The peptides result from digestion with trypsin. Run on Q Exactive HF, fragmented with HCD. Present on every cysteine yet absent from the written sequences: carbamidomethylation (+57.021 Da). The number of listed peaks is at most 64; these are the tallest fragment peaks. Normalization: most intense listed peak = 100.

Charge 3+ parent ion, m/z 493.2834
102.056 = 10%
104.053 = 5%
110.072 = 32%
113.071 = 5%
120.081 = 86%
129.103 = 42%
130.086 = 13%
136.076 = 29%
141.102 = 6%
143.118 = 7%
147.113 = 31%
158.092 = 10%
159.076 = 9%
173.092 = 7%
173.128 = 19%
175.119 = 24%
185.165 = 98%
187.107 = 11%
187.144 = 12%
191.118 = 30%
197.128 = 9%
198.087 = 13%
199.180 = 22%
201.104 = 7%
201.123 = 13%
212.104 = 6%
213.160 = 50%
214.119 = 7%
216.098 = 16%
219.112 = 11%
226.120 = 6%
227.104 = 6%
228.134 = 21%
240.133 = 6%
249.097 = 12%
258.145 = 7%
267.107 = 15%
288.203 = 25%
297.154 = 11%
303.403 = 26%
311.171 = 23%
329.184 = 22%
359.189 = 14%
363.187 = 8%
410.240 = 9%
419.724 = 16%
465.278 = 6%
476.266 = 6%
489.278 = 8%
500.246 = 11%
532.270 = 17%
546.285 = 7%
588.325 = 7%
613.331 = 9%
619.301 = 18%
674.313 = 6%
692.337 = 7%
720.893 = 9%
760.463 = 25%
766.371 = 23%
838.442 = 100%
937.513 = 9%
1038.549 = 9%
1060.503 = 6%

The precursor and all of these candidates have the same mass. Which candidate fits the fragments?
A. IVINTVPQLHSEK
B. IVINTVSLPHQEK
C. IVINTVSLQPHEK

Answer: A

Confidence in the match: 99%
Fragment assignments:
147.11	y1
363.19	y3
500.25	y4
613.33	y5
838.44	y7
419.72	y7++
937.51	y8
1038.55	y9
213.16	b2
129.10	y1-H2O
130.09	y1-NH3
258.15	y2-H2O
173.09	y3-H2O++
185.17	a2
311.17	internal INT-H2O
329.18	internal INT
476.27	internal PQLH
692.34	internal PQLHSE
102.06	imm(E)
110.07	imm(H)